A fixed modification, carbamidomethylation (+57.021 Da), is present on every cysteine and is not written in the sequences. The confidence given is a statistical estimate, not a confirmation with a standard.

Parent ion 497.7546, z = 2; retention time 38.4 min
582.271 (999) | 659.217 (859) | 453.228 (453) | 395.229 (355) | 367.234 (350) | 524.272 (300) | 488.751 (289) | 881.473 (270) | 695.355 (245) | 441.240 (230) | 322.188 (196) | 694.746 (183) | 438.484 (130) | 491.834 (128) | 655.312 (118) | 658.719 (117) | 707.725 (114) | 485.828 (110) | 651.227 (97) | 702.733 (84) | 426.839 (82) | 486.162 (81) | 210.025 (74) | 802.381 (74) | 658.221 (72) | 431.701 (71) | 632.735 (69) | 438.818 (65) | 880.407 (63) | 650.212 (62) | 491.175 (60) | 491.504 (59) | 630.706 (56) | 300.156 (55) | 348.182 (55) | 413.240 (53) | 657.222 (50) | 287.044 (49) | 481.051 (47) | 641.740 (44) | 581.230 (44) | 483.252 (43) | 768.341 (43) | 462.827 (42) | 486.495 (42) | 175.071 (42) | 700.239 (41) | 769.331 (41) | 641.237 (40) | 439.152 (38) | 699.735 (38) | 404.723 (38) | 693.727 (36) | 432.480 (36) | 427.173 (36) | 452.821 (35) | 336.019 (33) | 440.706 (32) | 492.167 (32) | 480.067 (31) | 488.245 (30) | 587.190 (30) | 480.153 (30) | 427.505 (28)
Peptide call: EGLIEMFR, secure, 99%
Mods: none
Monoisotopic mass: 993.4954 Da
Share of listed intensity explained: 42%
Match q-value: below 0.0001
Protein: DNA-directed RNA polymerase subunit beta (rpoB, Q932F8)
Residues: 43-50
Species: Staphylococcus aureus
Stretches of unproven order: E1-G2, F7-R8
Peak labels: 300.156 [b3]; 322.188 [y2]; 348.182 [y5²⁺]; 395.229 [b4-H2O]; 404.723 [y6²⁺]; 413.240 [b4]; 453.228 [y3]; 488.751 [parent-H2O²⁺]; 524.272 [b5-H2O]; 582.271 [y4]; 655.312 [b6-H2O]; 695.355 [y5]; 802.381 [b7-H2O]

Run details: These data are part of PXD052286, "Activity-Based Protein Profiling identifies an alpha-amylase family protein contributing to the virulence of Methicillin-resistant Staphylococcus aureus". The sample was taken from Staphylococcus aureus. Activity-based protein profiling was used to find active retaining glycosidases in methicillin-resistant Staphylococcus aureus as possible drug targets. Live USA300 JE2 cells were labelled with a cocktail of three biotinylated glycosidase probes or with DMSO vehicle, in three biological replicates, and the probe-bound proteins were enriched on streptavidin and identified by LC-MS/MS. Candidate enzymes were then tested by CRISPRi silencing for growth, biofilm formation and virulence. Experimental condition: strain: USA300 JE2; material: cells; medium: tryptic soy agar with 100 mM MgCl2; time: 24 h growth; extract: streptavidin enrichment of probe-labelled proteins. Peptides were produced with trypsin as the protease. Spectra from LTQ Orbitrap, fragmentation method CID.